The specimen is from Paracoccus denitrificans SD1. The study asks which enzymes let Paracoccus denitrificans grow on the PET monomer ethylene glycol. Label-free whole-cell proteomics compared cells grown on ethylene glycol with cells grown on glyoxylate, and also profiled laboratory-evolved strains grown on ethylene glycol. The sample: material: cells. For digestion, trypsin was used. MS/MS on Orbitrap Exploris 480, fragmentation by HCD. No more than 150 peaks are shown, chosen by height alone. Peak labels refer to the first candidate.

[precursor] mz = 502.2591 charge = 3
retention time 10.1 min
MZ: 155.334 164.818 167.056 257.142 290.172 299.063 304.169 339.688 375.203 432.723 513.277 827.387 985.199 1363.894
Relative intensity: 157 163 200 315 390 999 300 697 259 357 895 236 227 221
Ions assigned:
* 513.277 = y5
* 257.142 = y5^2
* 304.169 = b5^2
* 339.688 = b6^2 +A
* 375.203 = b7^2 +A
* 432.723 = b8^2 +D
Likeliest peptide: LRAEHAADQPGSPR 90%
Mods: none | Theoretical neutral mass: 1503.7542 Da | Share of listed intensity explained: 52% | Protein: Iojap-like protein (Pden_2518, A1B511) | Species: Paracoccus denitrificans | Residues whose order the peaks leave open: L1-H5, P10-R14